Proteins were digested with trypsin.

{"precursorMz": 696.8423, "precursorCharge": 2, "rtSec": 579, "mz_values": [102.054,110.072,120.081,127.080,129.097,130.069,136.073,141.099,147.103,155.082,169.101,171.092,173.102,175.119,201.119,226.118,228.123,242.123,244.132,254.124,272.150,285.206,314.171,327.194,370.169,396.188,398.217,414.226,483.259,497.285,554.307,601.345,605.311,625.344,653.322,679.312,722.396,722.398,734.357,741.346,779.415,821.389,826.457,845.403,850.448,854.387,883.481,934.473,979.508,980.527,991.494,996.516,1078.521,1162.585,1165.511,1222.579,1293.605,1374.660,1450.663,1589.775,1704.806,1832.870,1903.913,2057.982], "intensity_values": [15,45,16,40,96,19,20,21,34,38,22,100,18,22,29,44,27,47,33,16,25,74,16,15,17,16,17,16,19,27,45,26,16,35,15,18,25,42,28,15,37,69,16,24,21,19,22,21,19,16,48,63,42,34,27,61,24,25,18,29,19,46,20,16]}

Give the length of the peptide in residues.
14 residues in total.

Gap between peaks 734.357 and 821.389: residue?
The gap is 87.032, which matches serine (S), residue mass 87.032.

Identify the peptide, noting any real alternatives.
VAGSSGLSESEIEK
Assignment confidence: 0.99

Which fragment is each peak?
y5 at 605.311 | y6 at 734.357 | y7 at 821.389 | y8 at 934.473 | y9 at 991.494 | y10 at 1078.521 | y12 at 1222.579 | y13 at 1293.605 | imm. E at 102.054

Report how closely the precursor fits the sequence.
theoretical_mz=696.8463; error=-5.7 ppm.

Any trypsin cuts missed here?
There are none.

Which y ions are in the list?
y5, y6, y7, y8, y9, y10, y12 and y13.

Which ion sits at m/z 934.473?
The ion at m/z 934.473 is y8, corresponding to the last 8 residues (LSESEIEK), charge 1+.